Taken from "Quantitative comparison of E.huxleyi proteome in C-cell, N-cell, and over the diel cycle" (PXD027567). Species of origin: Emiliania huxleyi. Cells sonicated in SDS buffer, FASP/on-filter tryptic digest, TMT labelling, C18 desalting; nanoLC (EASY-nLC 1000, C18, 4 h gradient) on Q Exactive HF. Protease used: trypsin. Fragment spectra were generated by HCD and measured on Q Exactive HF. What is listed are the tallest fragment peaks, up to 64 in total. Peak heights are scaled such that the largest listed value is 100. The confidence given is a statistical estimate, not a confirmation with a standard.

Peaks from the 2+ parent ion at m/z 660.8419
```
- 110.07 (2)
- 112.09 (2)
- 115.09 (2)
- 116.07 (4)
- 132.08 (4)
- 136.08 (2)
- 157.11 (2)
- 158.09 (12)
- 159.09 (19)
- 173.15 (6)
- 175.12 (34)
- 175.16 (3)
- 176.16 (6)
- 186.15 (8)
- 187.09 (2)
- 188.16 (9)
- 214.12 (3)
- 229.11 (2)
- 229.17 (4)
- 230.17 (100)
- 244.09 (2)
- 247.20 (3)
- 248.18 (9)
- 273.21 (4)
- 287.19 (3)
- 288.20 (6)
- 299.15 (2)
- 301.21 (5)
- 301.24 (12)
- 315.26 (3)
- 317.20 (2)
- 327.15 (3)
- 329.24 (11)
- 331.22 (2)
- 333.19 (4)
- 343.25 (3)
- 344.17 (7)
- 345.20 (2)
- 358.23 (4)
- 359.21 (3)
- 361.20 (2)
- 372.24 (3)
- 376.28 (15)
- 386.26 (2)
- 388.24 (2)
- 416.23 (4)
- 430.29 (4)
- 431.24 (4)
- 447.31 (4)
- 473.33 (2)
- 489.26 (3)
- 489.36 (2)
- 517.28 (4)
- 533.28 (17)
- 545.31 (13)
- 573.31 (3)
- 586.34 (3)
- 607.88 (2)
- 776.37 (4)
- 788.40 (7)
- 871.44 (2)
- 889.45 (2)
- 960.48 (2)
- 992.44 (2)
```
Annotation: 175.12 y1; 361.20 y2; 533.28 y4; 776.37 y6; 992.44 y8; 329.24 b1; 430.29 b2; 545.31 b3; 788.40 b5; 889.45 b6; 960.48 b7; 157.11 y1-H2O; 158.09 y1-NH3; 344.17 y2-NH3; 871.44 b6-H2O; 301.24 a1; 112.09 immonium R-NH3; 159.09 immonium W; 230.17 cleaved tag
Best candidate: (+229.16)-VTDQDTAWR [99%]
Elemental formula: C54[13C]4H90N15[15N]O19
Theoretical neutral mass: 1319.6673 Da
Precursor error: +1.5 ppm
Matched intensity: 60%
Bond coverage: 7 of 8
From protein: Major facilitator superfamily (MFS) profile domain-containing protein (EMIHUDRAFT_440685, R1FAZ1)
Organism: Emiliania huxleyi
Neutral mass: 1319.669 Da
Stretches of unproven order: Q4-D5